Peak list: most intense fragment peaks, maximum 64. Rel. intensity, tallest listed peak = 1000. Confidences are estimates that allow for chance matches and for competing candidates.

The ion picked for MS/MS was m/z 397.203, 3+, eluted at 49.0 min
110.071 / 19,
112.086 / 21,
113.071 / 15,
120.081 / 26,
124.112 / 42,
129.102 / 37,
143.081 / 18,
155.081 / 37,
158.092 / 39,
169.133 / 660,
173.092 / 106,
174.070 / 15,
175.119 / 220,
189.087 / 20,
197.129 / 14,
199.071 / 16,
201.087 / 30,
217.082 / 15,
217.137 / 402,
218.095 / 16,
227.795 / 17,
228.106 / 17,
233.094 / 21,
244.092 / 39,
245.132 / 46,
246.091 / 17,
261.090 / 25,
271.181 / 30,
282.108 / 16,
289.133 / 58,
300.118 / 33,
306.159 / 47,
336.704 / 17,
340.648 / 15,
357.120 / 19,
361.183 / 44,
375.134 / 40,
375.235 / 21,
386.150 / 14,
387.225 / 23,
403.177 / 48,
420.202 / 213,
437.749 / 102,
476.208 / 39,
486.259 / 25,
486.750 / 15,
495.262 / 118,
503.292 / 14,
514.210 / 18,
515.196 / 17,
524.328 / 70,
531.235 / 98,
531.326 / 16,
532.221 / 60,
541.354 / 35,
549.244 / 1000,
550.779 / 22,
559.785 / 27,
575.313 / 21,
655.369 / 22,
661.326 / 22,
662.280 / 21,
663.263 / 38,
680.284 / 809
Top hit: AEDTTMPIRR
Estimated probability: 0.99
Molecular formula: C48H84N16O17S; Monoisotopic mass: 1188.5921 Da; Bonds covered: 7 of 9; Source protein: Heterochromatin protein 1-binding protein 3 (Hp1bp3, Q3TEA8); Residues: 34-43; Taxon: Mus musculus; Residues the ladder does not order: P7-R9
Fragment matches: 175.119 = y(1) | 495.262 = y(8)^2+ | 173.092 = a(2) | 437.749 = y(7)^2+ | 524.328 = y(4)-17 | 158.092 = y(1)-17 | 541.354 = y(4) | 201.087 = b(2) | 271.181 = y(4)^2+ | 559.785 = y(9)^2+ | 486.259 = y(8)-18^2+ | 387.225 = y(6)^2+ | 655.369 = y(5)-17 | 550.779 = y(9)-18^2+ | 112.086 = imm(R-17) | 336.704 = y(5)^2+ | 486.750 = y(8)-17^2+

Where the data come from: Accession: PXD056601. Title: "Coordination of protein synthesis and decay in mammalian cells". The specimen is from Mus musculus. Protease: trypsin. MS/MS on Orbitrap Exploris 480, fragmentation by HCD.